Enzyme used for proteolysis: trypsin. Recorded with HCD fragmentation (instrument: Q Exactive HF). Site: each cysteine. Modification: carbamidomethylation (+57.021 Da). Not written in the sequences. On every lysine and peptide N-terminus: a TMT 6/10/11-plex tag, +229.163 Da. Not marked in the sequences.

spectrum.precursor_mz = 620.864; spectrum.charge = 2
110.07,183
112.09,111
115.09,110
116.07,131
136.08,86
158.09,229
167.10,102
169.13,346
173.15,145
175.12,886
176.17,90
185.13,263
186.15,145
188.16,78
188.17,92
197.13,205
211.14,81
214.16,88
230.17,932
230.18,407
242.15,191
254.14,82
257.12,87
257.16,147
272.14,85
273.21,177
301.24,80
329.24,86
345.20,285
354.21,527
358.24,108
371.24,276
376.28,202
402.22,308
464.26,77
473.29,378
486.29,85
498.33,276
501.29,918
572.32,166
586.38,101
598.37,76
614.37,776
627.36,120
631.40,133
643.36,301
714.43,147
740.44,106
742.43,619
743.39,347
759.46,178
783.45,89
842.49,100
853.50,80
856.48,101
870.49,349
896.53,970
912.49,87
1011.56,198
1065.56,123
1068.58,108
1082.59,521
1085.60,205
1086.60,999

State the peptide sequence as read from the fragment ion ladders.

For the precursor at m/z 620.864 in charge state 2+, the neutral mass is 1239.713 Da.

The y ions, taken from the C-terminus, build up from water plus a proton (19.018):
y1 175.12: +156.10 = R
y3 371.24: +196.12 = perhaps P + V (order unknown)
y5 627.36: +256.12 = a gap consistent with Q + Q
y6 740.44: +113.08 = L/I
y(n) 896.53: +156.09 = perhaps R, or G + V (order unknown)
Remaining mass between the last y ion and MH+: 344.19 = D with the terminal +229.16

From a start of one proton (1.007), the b ions read from the N-terminal end:
b1 345.20: +344.19 = D with the terminal +229.16
b2 402.22: +57.02 = G
b3 501.29: +99.07 = V
b4 614.37: +113.08 = L/I
b5 742.43: +128.06 = Q
b6 870.49: +128.06 = Q
Interval from the last b ion to the full peptide (MH+ less H2O): 352.22 = a stretch that the mass alone does not identify

Together the steps give DGVLQQ<gap 196.12>R, with each open stretch written as its mass. Mass does not tell L from I, so L stands for either.

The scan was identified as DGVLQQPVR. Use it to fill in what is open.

PV accounts for the 196.12 gap (calc. 196.121).
The peptide's calculated mass is 1239.714 Da.

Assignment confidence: confident, 99%
Identified fragments:
- y8, 896.53
- whole tag, 230.17
- b3, 501.29
- y1, 175.12
- b4, 614.37
- b5, 742.43
- y3-NH3, 354.21
- a3, 473.29
- b6, 870.49
- int. PV-CO, 169.13
- b2, 402.22
- b1, 345.20
- y3, 371.24
- y1-NH3, 158.09
- int. PV, 197.13
- int. LQ, 242.15
- y2-NH3, 257.16
- a5, 714.43
- y5, 627.36
- immonium R-NH3, 112.09
- y6, 740.44
- a4, 586.38
- a6, 842.49
- int. LQ-CO, 214.16
- int. QQ, 257.12